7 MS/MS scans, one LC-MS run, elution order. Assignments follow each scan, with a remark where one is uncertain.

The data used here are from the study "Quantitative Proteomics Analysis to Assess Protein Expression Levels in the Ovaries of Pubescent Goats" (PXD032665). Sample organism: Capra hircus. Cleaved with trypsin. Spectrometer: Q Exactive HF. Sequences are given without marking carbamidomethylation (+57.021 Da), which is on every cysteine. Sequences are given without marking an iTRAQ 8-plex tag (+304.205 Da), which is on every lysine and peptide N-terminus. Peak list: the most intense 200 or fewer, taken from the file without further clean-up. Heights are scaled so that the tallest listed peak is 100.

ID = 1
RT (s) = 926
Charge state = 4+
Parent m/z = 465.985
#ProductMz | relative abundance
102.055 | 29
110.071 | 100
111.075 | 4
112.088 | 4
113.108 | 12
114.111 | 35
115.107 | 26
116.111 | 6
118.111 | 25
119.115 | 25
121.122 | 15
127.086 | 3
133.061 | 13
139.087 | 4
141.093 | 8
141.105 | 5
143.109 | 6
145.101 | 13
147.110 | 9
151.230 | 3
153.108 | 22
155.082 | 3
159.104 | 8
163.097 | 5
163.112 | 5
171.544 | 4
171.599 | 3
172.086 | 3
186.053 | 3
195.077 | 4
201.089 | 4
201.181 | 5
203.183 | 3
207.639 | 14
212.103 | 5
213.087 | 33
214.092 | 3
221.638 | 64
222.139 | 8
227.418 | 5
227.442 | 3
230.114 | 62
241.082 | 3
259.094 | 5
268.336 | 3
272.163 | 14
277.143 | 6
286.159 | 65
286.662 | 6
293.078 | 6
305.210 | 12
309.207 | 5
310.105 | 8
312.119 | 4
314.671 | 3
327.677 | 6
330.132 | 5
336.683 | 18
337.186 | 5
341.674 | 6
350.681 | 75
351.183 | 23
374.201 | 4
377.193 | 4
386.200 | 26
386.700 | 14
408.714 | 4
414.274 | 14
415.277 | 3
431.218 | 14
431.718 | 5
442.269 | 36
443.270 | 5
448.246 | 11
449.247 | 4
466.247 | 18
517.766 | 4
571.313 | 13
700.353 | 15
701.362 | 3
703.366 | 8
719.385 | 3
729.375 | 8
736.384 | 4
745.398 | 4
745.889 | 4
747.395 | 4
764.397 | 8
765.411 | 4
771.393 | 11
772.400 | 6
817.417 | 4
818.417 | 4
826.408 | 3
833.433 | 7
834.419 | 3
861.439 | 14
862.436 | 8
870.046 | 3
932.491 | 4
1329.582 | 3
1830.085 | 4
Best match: HEEAPGHRPTTNPN (more likely than not, 80%)
Interpreted peaks: 102.06: imm. E | 110.07: imm. H | 111.08: imm. H M+1 | 112.09: imm. R-NH3 | 113.11: tag reporter | 114.11: tag reporter | 115.11: tag reporter | 116.11: tag reporter | 118.11: tag reporter | 119.12: tag reporter | 121.12: tag reporter | 127.09: internal PG-CO | 133.06: y1 | 155.08: internal PG | 212.10: y2-H2O | 213.09: y2-NH3 | 214.09: y2-NH3 M+1 | 221.64: b1++ | 222.14: b1++ M+1 | 230.11: y2 | 241.08: internal EE-H2O | 259.09: internal EE | 286.16: b2++ | 286.66: b2++ M+1 | 305.21: cleaved tag | 341.67: b3-H2O++ | 350.68: b3++ | 351.18: b3++ M+1 | 377.19: b4-H2O++ | 386.20: b4++ | 386.70: b4++ M+1 | 414.27: a1 | 415.28: a1 M+1 | 442.27: b1 | 443.27: b1 M+1 | 571.31: b2 | 700.35: b3 | 701.36: b3 M+1 | 771.39: b4 | 772.40: b4 M+1

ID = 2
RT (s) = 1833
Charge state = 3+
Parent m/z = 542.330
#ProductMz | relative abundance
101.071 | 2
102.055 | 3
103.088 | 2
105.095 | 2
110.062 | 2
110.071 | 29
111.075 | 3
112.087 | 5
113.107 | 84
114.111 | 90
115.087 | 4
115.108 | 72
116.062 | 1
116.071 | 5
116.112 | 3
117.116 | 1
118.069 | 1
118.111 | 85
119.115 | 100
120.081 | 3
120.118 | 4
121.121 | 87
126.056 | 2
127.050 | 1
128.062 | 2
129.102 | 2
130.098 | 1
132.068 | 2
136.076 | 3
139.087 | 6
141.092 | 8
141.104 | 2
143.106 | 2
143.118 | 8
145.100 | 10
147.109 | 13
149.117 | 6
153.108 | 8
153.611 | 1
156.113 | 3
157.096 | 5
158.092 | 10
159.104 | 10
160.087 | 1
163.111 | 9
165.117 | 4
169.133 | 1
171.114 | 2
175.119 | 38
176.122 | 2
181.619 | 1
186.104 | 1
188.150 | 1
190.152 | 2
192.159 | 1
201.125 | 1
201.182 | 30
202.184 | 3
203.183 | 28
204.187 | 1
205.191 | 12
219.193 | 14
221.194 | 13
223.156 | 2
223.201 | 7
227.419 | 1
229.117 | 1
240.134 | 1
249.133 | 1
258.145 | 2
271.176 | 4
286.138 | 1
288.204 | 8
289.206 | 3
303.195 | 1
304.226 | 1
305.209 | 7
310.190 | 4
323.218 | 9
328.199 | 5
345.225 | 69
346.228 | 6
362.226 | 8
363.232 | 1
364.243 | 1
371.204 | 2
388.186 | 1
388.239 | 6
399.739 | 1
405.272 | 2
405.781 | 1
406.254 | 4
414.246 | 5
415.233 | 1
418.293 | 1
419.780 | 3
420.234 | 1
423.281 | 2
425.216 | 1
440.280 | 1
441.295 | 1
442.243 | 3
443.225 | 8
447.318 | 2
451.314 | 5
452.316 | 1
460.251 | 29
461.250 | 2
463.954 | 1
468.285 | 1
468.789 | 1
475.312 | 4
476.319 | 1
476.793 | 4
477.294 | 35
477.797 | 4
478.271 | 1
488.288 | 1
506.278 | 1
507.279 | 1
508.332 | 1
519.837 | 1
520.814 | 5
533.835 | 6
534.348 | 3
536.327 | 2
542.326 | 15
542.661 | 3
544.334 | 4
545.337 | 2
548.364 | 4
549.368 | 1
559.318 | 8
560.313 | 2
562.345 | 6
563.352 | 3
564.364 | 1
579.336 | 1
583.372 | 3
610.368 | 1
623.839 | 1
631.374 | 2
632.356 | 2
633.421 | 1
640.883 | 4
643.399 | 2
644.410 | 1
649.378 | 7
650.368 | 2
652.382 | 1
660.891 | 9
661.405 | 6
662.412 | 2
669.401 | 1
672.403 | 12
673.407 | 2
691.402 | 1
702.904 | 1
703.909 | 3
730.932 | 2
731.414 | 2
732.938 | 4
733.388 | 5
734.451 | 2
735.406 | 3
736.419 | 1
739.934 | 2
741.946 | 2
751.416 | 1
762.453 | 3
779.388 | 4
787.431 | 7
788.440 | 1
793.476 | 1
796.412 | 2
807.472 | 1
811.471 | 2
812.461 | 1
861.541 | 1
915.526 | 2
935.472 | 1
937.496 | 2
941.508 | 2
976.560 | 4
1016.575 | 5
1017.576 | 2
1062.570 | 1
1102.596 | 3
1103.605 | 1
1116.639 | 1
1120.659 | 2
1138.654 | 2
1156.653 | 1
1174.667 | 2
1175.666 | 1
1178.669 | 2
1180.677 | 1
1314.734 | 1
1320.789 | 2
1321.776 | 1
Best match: TKDIVN(+0.98)GLR (almost certain, 99%)
Intensity explained: 61% | Backbone bonds with an ion: 8 of 8
Interpreted peaks: 112.09: imm. R-NH3 | 113.11: tag reporter | 114.11: tag reporter | 115.11: tag reporter | 116.11: tag reporter | 117.12: tag reporter | 118.11: tag reporter | 119.12: tag reporter | 120.12: tag reporter | 121.12: tag reporter | 158.09: y1-NH3 | 175.12: y1 | 176.12: y1 M+1 | 271.18: y2-NH3 | 286.14: internal N(+0.98)GL | 288.20: y2 | 289.21: y2 M+1 | 305.21: cleaved tag | 328.20: y3-NH3 | 345.23: y3 | 346.23: y3 M+1 | 406.25: b1 | 419.78: b2++ | 443.23: y4-NH3 | 460.25: y4 | 461.25: y4 M+1 | 468.29: b3-H2O++ | 468.79: b3-H2O++ M+1 | 477.29: b3++ | 477.80: b3++ M+1 | 533.84: b4++ | 536.33: precursor-H2O+++ | 559.32: y5 | 583.37: b5++ | 610.37: y8++ | 640.88: b6++ | 660.89: b7-NH3++ | 669.40: b7++ | 672.40: y6 | 673.41: y6 M+1 | 787.43: y7 | 788.44: y7 M+1

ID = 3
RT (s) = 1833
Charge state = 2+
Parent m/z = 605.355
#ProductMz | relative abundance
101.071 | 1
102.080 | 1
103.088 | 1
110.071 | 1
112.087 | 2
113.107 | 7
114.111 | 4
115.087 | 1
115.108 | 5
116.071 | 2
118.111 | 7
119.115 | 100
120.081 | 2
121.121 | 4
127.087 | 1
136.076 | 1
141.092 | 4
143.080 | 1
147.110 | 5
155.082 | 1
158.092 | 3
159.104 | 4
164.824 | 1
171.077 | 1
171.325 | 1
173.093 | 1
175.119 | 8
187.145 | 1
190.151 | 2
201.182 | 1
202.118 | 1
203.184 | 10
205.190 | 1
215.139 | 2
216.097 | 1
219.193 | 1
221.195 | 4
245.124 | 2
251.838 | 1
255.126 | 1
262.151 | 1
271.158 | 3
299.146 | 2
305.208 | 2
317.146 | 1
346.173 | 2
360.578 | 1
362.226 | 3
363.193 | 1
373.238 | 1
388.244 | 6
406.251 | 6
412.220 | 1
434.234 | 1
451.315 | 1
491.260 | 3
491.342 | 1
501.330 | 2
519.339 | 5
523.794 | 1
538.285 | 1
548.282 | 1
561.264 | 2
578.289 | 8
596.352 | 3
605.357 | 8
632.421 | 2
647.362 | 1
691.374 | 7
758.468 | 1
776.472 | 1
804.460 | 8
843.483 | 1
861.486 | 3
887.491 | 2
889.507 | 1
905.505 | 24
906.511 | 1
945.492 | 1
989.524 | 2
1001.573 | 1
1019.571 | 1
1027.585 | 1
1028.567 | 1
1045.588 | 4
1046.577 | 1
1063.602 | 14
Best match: TLISGATSR (more likely than not, 75%)
Interpreted peaks: 112.09: imm. R-NH3 | 113.11: tag reporter | 114.11: tag reporter | 115.11: tag reporter | 118.11: tag reporter | 119.12: tag reporter | 121.12: tag reporter | 158.09: y1-NH3 | 175.12: y1 | 216.10: internal SGA | 245.12: y2-NH3 | 262.15: y2 | 317.15: internal SGAT | 346.17: y3-NH3 | 363.19: y3 | 434.23: y4 | 491.26: y5 | 491.34: a2 | 501.33: b2-H2O | 519.34: b2 | 561.26: y6-NH3 | 578.29: y6 | 596.35: precursor-H2O++ | 605.36: precursor++ | 632.42: b3 | 691.37: y7 | 758.47: b5-H2O | 776.47: b5 | 804.46: y8

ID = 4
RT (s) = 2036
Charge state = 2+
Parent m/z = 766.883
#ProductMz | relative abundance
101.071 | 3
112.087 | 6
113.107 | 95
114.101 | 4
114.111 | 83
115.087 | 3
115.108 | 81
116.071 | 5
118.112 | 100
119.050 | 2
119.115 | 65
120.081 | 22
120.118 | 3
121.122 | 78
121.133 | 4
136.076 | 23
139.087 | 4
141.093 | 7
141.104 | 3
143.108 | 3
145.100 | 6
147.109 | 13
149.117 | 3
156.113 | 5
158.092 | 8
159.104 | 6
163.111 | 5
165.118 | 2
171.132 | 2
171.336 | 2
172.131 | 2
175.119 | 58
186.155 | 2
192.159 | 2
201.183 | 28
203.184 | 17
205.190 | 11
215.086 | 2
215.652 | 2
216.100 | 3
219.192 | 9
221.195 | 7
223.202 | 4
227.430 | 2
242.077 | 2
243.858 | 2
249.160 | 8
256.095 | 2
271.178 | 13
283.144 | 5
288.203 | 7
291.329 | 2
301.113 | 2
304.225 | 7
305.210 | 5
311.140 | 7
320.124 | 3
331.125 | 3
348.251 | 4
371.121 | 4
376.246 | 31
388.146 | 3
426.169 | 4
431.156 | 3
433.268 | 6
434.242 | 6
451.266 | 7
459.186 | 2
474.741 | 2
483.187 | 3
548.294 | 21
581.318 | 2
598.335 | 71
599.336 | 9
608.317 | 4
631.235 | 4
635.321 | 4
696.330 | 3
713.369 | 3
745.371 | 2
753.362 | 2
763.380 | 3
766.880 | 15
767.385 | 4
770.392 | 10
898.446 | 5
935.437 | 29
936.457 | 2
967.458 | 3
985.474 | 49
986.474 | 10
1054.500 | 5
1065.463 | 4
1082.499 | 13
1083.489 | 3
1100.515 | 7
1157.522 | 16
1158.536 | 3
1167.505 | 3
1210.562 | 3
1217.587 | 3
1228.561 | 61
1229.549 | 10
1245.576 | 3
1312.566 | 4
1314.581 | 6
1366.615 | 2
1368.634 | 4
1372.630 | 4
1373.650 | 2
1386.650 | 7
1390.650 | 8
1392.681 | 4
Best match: AGN(+0.98)SQGDFYIR (almost certain, 99%)
Intensity explained: 76% | Backbone bonds with an ion: 10 of 10 | Taxon: Capra hircus
Interpreted peaks: 101.07: imm. Q | 112.09: imm. R-NH3 | 113.11: tag reporter | 114.11: tag reporter | 115.11: tag reporter | 118.11: tag reporter | 119.12: tag reporter | 120.12: tag reporter | 121.12: tag reporter | 136.08: imm. Y | 158.09: y1-NH3 | 175.12: y1 | 216.10: internal SQ | 271.18: y2-NH3 | 283.14: internal FY-CO | 288.20: y2 | 301.11: internal QGD | 305.21: cleaved tag | 311.14: internal FY | 320.12: internal GDF | 331.13: internal N(+0.98)SQ | 348.25: a1 | 376.25: b1 | 388.15: internal GN(+0.98)SQ | 426.17: internal DFY | 433.27: b2 | 434.24: y3-NH3 | 451.27: y3 | 483.19: internal GDFY | 548.29: b3 | 581.32: y4-NH3 | 598.34: y4 | 599.34: y4 M+1 | 635.32: b4 | 696.33: y5-NH3 | 713.37: y5 | 745.37: b5-H2O | 753.36: y6-NH3 | 763.38: b5 | 770.39: y6 | 898.45: y7 | 935.44: b7 | 967.46: y8-H2O | 985.47: y8 | 986.47: y8 M+1 | 1065.46: b8-NH3 | 1082.50: b8 | 1083.49: y9-NH3 | 1100.52: y9 | 1157.52: y10 | 1228.56: b9-NH3 | 1245.58: b9

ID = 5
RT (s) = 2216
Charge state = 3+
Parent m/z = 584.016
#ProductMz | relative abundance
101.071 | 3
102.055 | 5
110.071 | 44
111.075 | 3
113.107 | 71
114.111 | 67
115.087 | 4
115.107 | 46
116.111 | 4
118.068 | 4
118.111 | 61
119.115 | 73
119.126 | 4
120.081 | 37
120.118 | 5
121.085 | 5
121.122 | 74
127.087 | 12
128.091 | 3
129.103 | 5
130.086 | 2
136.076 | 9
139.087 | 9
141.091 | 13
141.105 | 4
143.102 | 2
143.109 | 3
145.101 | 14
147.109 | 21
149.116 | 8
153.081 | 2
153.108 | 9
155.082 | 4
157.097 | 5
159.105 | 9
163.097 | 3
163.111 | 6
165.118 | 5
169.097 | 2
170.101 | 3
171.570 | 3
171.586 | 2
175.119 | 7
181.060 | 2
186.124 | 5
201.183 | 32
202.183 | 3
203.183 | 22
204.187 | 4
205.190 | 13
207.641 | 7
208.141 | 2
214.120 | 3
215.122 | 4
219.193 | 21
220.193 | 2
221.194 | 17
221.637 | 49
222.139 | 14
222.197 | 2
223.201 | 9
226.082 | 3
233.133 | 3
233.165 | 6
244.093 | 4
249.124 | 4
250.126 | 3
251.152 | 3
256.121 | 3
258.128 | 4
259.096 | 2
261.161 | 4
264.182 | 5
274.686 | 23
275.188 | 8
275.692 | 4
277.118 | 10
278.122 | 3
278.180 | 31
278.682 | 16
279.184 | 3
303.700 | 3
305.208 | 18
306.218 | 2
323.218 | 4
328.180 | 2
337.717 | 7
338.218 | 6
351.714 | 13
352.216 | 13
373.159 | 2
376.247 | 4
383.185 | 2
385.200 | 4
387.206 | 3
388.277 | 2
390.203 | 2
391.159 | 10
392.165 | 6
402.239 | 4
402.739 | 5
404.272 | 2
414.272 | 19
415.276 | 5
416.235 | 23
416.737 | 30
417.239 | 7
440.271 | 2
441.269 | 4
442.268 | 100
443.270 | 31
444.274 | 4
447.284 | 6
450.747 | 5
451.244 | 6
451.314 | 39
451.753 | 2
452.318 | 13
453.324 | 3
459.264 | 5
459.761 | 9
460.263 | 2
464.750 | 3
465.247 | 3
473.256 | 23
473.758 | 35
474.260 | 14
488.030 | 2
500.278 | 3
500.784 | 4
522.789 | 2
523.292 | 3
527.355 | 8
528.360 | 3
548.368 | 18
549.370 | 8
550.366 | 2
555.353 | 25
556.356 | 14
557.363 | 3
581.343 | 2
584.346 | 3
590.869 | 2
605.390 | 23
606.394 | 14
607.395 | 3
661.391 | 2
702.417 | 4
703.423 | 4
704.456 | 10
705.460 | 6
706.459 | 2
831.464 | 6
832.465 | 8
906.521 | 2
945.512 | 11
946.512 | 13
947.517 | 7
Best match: HIFENVVGPK as its M+2 isotope (almost certain, 99%)
Intensity explained: 70% | Backbone bonds with an ion: 9 of 9
Interpreted peaks: 102.06: imm. E | 110.07: imm. H | 111.08: imm. H M+1 | 113.11: tag reporter | 114.11: tag reporter | 115.11: tag reporter | 116.11: tag reporter | 118.11: tag reporter | 119.12: tag reporter | 120.12: tag reporter | 121.12: tag reporter | 127.09: internal GP-CO | 128.09: internal GP-CO M+1 | 129.10: internal VG-CO | 155.08: internal GP | 157.10: internal VG | 221.64: b1++ | 222.14: b1++ M+1 | 226.08: internal EN-H2O | 244.09: internal EN | 249.12: internal FE-CO | 274.69: y2++ | 275.19: y2++ M+1 | 275.69: y2++ M+2 | 277.12: internal FE | 278.12: internal FE M+1 | 278.18: b2++ | 278.68: b2++ M+1 | 279.18: b2++ M+2 | 351.71: b3++ | 352.22: b3++ M+1 | 390.20: internal IFE | 391.16: internal FEN | 414.27: a1 | 415.28: a1 M+1 | 416.24: b4++ | 416.74: b4++ M+1 | 417.24: b4++ M+2 | 442.27: b1 | 443.27: b1 M+1 | 444.27: b1 M+2 | 451.31: y1 | 452.32: y1 M+1 | 453.32: y1 M+2 | 473.26: b5++ | 473.76: b5++ M+1 | 474.26: b5++ M+2 | 522.79: b6++ | 523.29: b6++ M+1 | 527.36: a2 | 528.36: a2 M+1 | 548.37: y2 | 549.37: y2 M+1 | 555.35: b2 | 556.36: b2 M+1 | 557.36: b2 M+2 | 605.39: y3 | 606.39: y3 M+1 | 607.40: y3 M+2 | 702.42: b3 | 703.42: b3 M+1 | 704.46: y4 | 705.46: y4 M+1 | 706.46: y4 M+2 | 831.46: b4 | 832.47: b4 M+1 | 945.51: b5 | 946.51: b5 M+1 | 947.52: b5 M+2

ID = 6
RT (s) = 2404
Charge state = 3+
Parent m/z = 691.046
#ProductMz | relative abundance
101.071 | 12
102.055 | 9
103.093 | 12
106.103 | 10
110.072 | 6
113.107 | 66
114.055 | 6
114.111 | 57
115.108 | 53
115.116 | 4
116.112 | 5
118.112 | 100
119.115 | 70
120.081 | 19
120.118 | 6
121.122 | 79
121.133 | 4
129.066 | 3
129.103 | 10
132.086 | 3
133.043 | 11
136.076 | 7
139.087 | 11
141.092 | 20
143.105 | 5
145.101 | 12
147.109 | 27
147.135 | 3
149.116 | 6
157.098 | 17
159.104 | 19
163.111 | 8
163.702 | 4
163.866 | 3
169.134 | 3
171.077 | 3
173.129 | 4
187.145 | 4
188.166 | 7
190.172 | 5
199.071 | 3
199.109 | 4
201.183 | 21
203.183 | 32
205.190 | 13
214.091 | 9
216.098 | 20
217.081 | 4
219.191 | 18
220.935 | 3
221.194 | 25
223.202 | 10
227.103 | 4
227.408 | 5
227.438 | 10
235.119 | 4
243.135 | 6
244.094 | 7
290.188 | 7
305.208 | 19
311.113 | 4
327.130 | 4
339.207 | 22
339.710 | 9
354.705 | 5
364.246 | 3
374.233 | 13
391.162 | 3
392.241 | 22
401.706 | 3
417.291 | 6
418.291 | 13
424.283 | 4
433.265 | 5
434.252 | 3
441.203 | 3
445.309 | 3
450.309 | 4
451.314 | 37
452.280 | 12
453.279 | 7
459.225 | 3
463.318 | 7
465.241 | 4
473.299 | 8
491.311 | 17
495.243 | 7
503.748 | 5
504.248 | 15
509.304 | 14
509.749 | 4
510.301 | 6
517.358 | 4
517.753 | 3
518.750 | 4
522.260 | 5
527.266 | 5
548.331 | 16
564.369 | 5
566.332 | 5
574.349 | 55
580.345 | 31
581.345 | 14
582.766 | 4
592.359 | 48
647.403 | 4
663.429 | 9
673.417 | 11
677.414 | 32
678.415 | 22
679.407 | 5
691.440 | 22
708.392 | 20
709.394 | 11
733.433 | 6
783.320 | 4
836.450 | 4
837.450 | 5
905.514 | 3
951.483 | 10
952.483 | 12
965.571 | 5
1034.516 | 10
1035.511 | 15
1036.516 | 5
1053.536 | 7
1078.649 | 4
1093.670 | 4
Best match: FGAQQDTIEVPEK as its M+1 isotope (almost certain, 99%)
Intensity explained: 46% | Backbone bonds with an ion: 9 of 12
Interpreted peaks: 101.07: imm. Q | 102.06: imm. E | 113.11: tag reporter | 114.11: tag reporter | 115.11: tag reporter | 115.12: tag reporter | 116.11: tag reporter | 118.11: tag reporter | 119.12: tag reporter | 120.12: tag reporter | 121.12: tag reporter | 339.21: y3++ | 339.71: y3++ M+1 | 424.28: a1 | 451.31: y1 | 452.28: b1 | 453.28: b1 M+1 | 509.30: b2 | 580.35: b3 | 581.35: b3 M+1 | 677.41: y3 | 678.42: y3 M+1 | 708.39: b4 | 709.39: b4 M+1 | 836.45: b5 | 837.45: b5 M+1 | 905.51: y5 | 951.48: b6 | 952.48: b6 M+1 | 1034.52: b7-H2O | 1035.51: b7-NH3 | 1036.52: b7-NH3 M+1

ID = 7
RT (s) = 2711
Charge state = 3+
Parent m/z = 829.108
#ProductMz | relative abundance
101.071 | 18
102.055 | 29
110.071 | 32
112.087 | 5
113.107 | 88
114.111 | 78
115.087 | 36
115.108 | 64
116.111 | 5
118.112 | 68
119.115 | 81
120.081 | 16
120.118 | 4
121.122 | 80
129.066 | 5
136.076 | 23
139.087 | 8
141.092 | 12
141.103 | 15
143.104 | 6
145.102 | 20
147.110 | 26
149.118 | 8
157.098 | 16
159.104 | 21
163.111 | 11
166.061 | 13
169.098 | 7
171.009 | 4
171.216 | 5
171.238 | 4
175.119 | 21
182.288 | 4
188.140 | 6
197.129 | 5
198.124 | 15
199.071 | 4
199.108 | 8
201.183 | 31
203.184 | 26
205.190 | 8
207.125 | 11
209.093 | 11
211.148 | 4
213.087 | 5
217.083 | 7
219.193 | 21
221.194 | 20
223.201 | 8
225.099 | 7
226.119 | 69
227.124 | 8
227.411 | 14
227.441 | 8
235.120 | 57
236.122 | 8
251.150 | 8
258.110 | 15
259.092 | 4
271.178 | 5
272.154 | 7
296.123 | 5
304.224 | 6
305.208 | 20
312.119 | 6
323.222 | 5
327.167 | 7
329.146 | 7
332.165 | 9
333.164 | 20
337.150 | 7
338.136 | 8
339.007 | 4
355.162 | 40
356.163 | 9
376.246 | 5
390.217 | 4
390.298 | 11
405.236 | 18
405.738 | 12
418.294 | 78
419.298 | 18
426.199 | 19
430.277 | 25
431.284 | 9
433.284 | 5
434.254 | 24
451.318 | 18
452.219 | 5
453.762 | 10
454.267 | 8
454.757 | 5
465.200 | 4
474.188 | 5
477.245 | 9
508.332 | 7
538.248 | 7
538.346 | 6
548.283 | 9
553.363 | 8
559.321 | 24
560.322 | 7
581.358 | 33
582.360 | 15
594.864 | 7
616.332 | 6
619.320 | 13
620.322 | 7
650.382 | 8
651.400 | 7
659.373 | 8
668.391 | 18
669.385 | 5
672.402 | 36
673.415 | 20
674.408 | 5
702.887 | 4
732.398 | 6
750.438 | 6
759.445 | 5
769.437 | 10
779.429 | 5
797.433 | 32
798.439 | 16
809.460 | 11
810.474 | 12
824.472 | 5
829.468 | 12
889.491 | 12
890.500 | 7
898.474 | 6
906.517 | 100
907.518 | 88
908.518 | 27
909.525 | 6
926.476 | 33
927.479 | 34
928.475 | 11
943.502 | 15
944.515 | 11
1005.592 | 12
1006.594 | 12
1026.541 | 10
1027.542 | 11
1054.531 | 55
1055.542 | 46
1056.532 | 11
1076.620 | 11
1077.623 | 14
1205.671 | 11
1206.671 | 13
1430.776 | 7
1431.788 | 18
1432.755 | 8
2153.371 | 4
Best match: LYSEEQPQEAVPHLEAALR as its M+1 isotope (almost certain, 99%)
Intensity explained: 63% | Backbone bonds with an ion: 15 of 18 | Taxon: Capra hircus
Interpreted peaks: 101.07: imm. Q | 102.06: imm. E | 110.07: imm. H | 112.09: imm. R-NH3 | 113.11: tag reporter | 114.11: tag reporter | 115.11: tag reporter | 116.11: tag reporter | 118.11: tag reporter | 119.12: tag reporter | 120.12: tag reporter | 121.12: tag reporter | 136.08: imm. Y | 175.12: y1 | 271.18: y2-NH3 | 329.15: internal QEA | 337.15: internal EQP-H2O | 355.16: internal EQP | 356.16: internal EQP M+1 | 390.30: a1 | 405.24: y7++ | 405.74: y7++ M+1 | 418.29: b1 | 419.30: b1 M+1 | 426.20: internal PQEA | 430.28: y4 | 431.28: y4 M+1 | 453.76: y8++ | 454.27: y8++ M+1 | 477.25: internal PHLE | 548.28: internal PHLEA | 553.36: a2 | 559.32: y5 | 560.32: y5 M+1 | 581.36: b2 | 582.36: b2 M+1 | 619.32: internal PHLEAA | 620.32: internal PHLEAA M+1 | 650.38: b3-H2O | 668.39: b3 | 672.40: y6 | 769.44: a4 | 779.43: b4-H2O | 797.43: b4 | 798.44: b4 M+1 | 809.46: y7 | 889.49: y8-NH3 | 890.50: y8-NH3 M+1 | 906.52: y8 | 907.52: y8 M+1 | 908.52: y8 M+2 | 909.53: y8 M+3 | 926.48: b5 | 927.48: b5 M+1 | 928.48: b5 M+2 | 1005.59: y9 | 1006.59: y9 M+1 | 1026.54: a6 | 1027.54: a6 M+1 | 1054.53: b6 | 1055.54: b6 M+1 | 1076.62: y10 | 1077.62: y10 M+1 | 1205.67: y11 | 1206.67: y11 M+1 | 1430.78: y13 | 1431.79: y13 M+1